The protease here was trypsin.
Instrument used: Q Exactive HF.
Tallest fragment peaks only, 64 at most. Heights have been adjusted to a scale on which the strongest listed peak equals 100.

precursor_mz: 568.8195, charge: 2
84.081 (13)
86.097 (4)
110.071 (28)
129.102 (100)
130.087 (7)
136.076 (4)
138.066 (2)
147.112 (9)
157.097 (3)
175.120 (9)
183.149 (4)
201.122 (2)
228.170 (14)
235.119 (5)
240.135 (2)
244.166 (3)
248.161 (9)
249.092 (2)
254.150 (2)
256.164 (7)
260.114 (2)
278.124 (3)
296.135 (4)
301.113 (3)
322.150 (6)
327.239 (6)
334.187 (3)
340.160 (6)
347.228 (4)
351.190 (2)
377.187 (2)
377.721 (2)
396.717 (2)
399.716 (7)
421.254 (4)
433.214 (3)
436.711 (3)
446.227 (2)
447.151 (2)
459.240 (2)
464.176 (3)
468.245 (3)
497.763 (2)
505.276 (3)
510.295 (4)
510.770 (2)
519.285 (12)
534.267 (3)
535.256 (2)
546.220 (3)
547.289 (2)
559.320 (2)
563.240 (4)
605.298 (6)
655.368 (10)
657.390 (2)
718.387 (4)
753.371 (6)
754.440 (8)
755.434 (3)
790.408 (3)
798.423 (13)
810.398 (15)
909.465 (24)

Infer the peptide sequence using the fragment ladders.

With a charge of 2+, the precursor at m/z 568.8195 amounts to 1135.624 Da as a neutral molecule.

y series, C-terminal residue first, counted from water plus a proton (19.018):
y1 147.112: +128.094 = K
y2 248.161: +101.049 = T
y3 347.228: +99.067 = V
y4 510.295: +163.067 = Y
y6 753.371: +243.076 = tentatively D + Q, or E + N, order unknown
y7 810.398: +57.027 = G
y8 909.465: +99.067 = V
Delta (MH+ - last y): 227.17 = tentatively K + V, order unknown

Reading the b ions from the N-terminus, with a proton (1.007) as the start:
b2 228.170: +227.163 = tentatively K + V, order unknown
b3 327.239: +99.069 = V
b? 790.408: +463.169 = unidentified residues
Last b -> MH+ - H2O (whole peptide): 328.21 = unidentified residues

From these steps alone: {227.163}VG{243.076}YVTK.

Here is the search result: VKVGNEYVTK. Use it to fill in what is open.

- VK: calculated 227.163, observed 227.163
- NE: calculated 243.086, observed 243.076
Whole peptide: calculated 1135.624 Da, measured 1135.624.

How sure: almost certain, 99%
Matched peaks:
ion	m/z
immonium K-NH3	84.081
y1-H2O	129.102
y1-NH3	130.087
immonium Y	136.076
y1	147.112
b2	228.170
y2	248.161
int(GNE)	301.113
b3	327.239
y3	347.228
y6++	377.187
y8-H2O++	446.227
int(GNEY)	464.176
y4	510.295
y9-NH3++	510.770
y9++	519.285
y6	753.371
b7	790.408
y7	810.398
y8	909.465